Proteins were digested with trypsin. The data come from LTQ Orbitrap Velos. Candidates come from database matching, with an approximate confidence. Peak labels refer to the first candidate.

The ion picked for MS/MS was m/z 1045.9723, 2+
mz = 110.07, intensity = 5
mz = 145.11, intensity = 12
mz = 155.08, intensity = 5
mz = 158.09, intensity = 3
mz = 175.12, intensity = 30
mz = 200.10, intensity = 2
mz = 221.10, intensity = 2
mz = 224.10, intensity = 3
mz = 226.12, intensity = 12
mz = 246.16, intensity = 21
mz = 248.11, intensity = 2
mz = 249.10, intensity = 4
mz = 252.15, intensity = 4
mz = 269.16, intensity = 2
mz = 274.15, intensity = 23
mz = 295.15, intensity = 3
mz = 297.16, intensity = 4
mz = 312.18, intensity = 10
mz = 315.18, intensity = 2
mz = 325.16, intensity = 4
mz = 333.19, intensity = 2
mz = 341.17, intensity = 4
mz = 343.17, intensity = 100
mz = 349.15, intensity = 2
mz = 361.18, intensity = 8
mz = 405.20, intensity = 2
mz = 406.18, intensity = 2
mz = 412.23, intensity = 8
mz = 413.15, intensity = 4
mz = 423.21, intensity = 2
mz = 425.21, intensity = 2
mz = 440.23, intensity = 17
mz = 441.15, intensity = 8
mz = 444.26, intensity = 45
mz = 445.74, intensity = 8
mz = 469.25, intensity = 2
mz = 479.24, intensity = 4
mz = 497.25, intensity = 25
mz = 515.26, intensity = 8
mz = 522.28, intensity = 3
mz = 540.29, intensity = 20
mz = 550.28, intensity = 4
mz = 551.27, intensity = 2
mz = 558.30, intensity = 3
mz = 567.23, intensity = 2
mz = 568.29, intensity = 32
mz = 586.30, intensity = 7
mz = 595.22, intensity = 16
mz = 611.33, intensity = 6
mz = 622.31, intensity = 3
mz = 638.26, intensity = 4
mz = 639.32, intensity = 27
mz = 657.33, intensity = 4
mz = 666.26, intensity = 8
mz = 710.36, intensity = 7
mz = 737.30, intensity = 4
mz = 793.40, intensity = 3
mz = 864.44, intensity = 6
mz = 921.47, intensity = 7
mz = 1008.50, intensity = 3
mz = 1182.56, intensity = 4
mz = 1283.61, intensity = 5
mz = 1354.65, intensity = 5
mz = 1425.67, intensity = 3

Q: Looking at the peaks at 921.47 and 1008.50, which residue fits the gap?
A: Peak-to-peak difference 87.03; matches serine (S), residue mass 87.03.

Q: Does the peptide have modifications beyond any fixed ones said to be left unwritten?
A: Yes, the peptide has an iTRAQ 4-plex tag on the N-terminus and phosphorylation on S2.

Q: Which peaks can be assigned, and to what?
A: 175.12 [y1 +R], 312.18 [y2 +H], 639.32 [y5 +AQQ], 864.44 [y7 +PQ], 921.47 [y8 +G], 1008.50 [y9 +S], 1182.56 [y11 +SS], 1283.61 [y12 +T], 1354.65 [y13 +A], 1425.67 [y14 +A], 274.15 [b1 +[+144.1021]-E], 441.15 [b2 +S[+79.9663]], 595.22 [b4 +PG], 666.26 [b5 +A], 737.30 [b6 +A], 158.09 [y1-NH3], 295.15 [y2-NH3], 423.21 [y3-NH3], 551.27 [y4-NH3], 622.31 [y5-NH3], 343.17 [b2-H3PO4], 497.25 [b4-H3PO4], 710.36 [b7-H3PO4], 246.16 [a1], 413.15 [a2], 567.23 [a4], 638.26 [a5], 155.08 [PG internal], 200.10 [QA internal], 226.12 [PQ internal], 297.16 [PQA internal], 425.21 [PQAQ internal], 110.07 [immonium H]

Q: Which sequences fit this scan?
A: [+144.1021]-ES[+79.9663]PGAAATSSSGPQAQQHR
Probability correct: 0.99

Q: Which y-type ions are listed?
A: y1, y2, y5, y7, y8, y9, y11, y12, y13 and y14.

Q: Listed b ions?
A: b1, b2, b4, b5 and b6.